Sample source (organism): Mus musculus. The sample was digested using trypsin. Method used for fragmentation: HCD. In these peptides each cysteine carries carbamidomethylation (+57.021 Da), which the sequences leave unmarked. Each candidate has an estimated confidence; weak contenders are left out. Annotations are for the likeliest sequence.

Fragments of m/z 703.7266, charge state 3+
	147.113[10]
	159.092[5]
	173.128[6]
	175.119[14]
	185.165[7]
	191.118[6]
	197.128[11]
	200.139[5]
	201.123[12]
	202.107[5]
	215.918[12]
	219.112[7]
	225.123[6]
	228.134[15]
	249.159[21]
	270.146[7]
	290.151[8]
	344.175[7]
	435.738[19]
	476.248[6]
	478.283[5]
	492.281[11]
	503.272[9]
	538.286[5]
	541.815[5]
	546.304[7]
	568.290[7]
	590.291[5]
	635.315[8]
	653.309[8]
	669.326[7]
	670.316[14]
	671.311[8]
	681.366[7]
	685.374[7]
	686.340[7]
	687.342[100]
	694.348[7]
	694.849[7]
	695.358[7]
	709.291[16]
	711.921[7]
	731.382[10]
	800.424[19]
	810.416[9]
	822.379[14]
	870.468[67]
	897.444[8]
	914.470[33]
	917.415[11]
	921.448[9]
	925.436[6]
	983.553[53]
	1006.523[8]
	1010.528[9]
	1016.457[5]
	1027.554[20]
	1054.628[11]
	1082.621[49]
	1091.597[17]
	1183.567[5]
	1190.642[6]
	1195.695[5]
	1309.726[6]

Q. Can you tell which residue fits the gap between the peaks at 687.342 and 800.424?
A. The interval measures 113.082 and matches leucine or isoleucine (L/I), residue mass 113.084.

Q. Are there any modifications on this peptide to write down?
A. None to report.

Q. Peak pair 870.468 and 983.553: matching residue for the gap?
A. The observed gap, 113.085, agrees with the residue mass of leucine or isoleucine (L/I), 113.084.

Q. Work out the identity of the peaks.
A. 147.113 [y1+], 476.248 [y4+], 590.291 [y5+], 687.342 [y6+], 344.175 [y6++], 800.424 [y7+], 914.470 [y8+], 1027.554 [y9+], 870.468 [b8+], 435.738 [b8++], 983.553 [b9+], 492.281 [b9++], 1082.621 [b10+], 541.815 [b10++], 1195.695 [b11+], 711.921 [b13++], 669.326 [y6-H2O+], 670.316 [y6-NH3+], 897.444 [y8-NH3+], 1010.528 [y9-NH3+], 1054.628 [a10+], 173.128 [SI-CO internal], 200.139 [IN-CO internal], 201.123 [SI internal], 228.134 [IN internal]

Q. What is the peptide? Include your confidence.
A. LIRDGSIDLVINLPNNNTK (99%)

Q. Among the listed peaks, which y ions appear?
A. y1, y4, y5, y6, y7, y8 and y9.

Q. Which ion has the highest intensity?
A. m/z 687.342 is identified as y6+, representing the last 6 residues (PNNNTK), charge 1+.

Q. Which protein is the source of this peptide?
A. Carbamoyl-phosphate synthase [ammonia], mitochondrial (Cps1, Q8C196), residues 1426 to 1444.

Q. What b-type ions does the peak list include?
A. b8, b9, b10, b11 and b13.